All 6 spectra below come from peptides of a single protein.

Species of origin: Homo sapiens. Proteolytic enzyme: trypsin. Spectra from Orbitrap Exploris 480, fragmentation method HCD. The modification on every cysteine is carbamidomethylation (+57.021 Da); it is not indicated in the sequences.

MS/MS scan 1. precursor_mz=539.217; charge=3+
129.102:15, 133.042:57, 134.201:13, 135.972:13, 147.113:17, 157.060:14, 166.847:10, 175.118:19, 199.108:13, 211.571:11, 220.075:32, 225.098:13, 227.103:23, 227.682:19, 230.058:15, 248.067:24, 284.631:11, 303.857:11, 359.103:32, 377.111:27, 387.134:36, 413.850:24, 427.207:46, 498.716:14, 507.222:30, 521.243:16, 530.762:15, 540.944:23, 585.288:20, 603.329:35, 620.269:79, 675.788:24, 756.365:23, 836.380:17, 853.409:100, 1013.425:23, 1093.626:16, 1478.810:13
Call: CSEPECPGNCHLR (high)
Explained peaks: 175.118 (y1), 585.288 (y4), 853.409 (y7), 427.207 (y7^2), 1013.425 (y8), 507.222 (y8^2), 620.269 (y10^2), 413.850 (y10^3), 248.067 (b2), 377.111 (b3), 284.631 (y4-NH3^2), 836.380 (y7-NH3), 675.788 (y11-H2O^2), 230.058 (b2-H2O), 359.103 (b3-H2O), 133.042 (a1), 220.075 (a2), 199.108 (int. EP-CO), 227.103 (int. EP), 387.134 (int. PEC)

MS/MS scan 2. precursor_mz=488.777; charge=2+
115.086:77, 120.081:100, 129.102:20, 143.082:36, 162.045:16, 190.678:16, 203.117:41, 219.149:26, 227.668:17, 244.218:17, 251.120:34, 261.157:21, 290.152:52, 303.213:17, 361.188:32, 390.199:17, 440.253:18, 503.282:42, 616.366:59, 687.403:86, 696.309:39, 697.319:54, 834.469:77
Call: [Carbamyl]-VFAILENK (fairly high)
Explained peaks: 261.157 (y2), 390.199 (y3), 503.282 (y4), 616.366 (y5), 687.403 (y6), 834.469 (y7), 143.082 (b1), 290.152 (b2), 361.188 (b3), 129.102 (y1-H2O), 115.086 (a1), 120.081 (Imm-F)

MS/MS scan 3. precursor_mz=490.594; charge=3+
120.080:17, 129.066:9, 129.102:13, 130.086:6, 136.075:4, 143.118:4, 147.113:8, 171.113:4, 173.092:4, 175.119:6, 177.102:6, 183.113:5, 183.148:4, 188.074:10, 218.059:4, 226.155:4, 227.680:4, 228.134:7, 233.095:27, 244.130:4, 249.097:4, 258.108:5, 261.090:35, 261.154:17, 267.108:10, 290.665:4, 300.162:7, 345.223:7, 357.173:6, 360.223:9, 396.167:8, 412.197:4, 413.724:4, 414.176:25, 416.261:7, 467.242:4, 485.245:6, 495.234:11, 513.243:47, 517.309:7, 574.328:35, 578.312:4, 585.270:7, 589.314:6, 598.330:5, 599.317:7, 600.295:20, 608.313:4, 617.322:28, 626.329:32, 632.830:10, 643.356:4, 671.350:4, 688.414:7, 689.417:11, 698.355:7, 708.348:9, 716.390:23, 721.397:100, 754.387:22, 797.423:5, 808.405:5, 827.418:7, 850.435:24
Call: EHFVIQVQEVNK (high)
Explained peaks: 147.113 (y1), 261.154 (y2), 360.223 (y3), 617.322 (y5), 716.390 (y6), 267.108 (b2), 414.176 (b3), 513.243 (b4), 626.329 (b5), 754.387 (b6), 129.102 (y1-H2O), 130.086 (y1-NH3), 244.130 (y2-NH3), 599.317 (y5-H2O), 600.295 (y5-NH3), 300.162 (y5-H2O^2), 827.418 (y7-NH3), 413.724 (y7-H2O^2), 249.097 (b2-H2O), 396.167 (b3-H2O), 495.234 (b4-H2O), 608.313 (b5-H2O), 485.245 (a4), 598.330 (a5), 228.134 (int. QV), 258.108 (int. QE), 357.173 (int. VQE), 120.080 (Imm-F)

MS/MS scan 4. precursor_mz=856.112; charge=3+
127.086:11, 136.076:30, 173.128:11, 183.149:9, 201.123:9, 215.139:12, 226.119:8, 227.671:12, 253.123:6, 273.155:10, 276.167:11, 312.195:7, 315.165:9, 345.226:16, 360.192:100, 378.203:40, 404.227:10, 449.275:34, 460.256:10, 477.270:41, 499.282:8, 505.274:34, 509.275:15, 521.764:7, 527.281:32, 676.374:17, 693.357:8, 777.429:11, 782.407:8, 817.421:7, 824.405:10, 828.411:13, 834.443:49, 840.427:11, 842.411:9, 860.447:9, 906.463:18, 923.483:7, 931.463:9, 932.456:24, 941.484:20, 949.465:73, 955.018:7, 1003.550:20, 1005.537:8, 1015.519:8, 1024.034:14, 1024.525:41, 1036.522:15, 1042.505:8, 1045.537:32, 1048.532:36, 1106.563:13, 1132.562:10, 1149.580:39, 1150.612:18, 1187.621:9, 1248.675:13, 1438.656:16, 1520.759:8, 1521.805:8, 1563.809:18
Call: ITYVPITGGTPSMVTVDGTK[Carbamyl]TQTR (fairly high)
Explained peaks: 276.167 (y2), 404.227 (y3), 505.274 (y4), 676.374 (y5), 777.429 (y6), 834.443 (y7), 949.465 (y8), 1048.532 (y9), 1149.580 (y10), 1248.675 (y11), 1563.809 (y14), 782.407 (y14^2), 1045.537 (y20^2), 215.139 (b2), 378.203 (b3), 477.270 (b4), 1003.550 (b10), 1187.621 (b12), 817.421 (y7-NH3), 931.463 (y8-H2O), 932.456 (y8-NH3), 1132.562 (y10-NH3), 824.405 (y15-NH3^2), 1036.522 (y20-H2O^2), 360.192 (b3-H2O), 449.275 (a4), 173.128 (int. VT-CO), 201.123 (int. VT), 273.155 (int. TK[Carbamyl]), 312.195 (int. PIT), 527.281 (int. PITGGT), 136.076 (Imm-Y)

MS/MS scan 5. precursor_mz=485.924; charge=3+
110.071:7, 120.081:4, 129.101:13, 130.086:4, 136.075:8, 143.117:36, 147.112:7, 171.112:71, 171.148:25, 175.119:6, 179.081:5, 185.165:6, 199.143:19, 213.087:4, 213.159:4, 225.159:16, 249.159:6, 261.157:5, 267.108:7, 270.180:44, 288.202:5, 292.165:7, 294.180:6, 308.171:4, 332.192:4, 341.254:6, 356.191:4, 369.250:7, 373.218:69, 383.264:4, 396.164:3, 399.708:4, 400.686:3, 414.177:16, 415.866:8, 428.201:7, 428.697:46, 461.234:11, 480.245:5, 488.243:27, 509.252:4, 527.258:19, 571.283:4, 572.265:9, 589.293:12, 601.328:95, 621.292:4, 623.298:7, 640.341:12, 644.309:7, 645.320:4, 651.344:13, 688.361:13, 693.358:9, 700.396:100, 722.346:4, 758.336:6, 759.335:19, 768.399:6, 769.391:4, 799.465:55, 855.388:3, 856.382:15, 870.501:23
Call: EHFIIQVQEANK (high)
Explained peaks: 147.112 (y1), 261.157 (y2), 332.192 (y3), 461.234 (y4), 589.293 (y5), 688.361 (y6), 267.108 (b2), 414.177 (b3), 527.258 (b4), 640.341 (b5), 768.399 (b6), 129.101 (y1-H2O), 130.086 (y1-NH3), 571.283 (y5-H2O), 572.265 (y5-NH3), 399.708 (y7-H2O^2), 396.164 (b3-H2O), 509.252 (b4-H2O), 480.245 (p-NH3^3), 110.071 (Imm-H), 120.081 (Imm-F)

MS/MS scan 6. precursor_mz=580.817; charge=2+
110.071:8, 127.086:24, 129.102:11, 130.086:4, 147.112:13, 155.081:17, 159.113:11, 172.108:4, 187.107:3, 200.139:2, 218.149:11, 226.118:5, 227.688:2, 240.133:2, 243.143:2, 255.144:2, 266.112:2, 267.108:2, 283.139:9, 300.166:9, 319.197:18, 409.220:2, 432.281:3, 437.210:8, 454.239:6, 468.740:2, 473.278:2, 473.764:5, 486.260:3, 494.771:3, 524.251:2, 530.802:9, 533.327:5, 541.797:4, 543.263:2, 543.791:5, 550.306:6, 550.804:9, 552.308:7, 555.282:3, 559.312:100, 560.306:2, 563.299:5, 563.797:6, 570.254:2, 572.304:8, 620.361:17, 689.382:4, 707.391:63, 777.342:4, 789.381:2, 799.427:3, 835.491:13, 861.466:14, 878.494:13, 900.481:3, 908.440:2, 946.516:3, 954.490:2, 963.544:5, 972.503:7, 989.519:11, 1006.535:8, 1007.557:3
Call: GPQK[Carbamyl]SSTITAK (fairly high)
Explained peaks: 147.112 (y1), 218.149 (y2), 319.197 (y3), 432.281 (y4), 533.327 (y5), 620.361 (y6), 707.391 (y7), 878.494 (y8), 552.308 (y10^2), 155.081 (b2), 283.139 (b3), 454.239 (b4), 129.102 (y1-H2O), 130.086 (y1-NH3), 200.139 (y2-H2O), 689.382 (y7-H2O), 861.466 (y8-NH3), 989.519 (y9-NH3), 494.771 (y9-H2O^2), 543.791 (y10-NH3^2), 266.112 (b3-NH3), 437.210 (b4-NH3), 524.251 (b5-NH3), 127.086 (a2), 255.144 (a3), 572.304 (p-NH3^2), 226.118 (int. PQ), 300.166 (int. QK[Carbamyl])

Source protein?
Tenascin (TNC, P24821).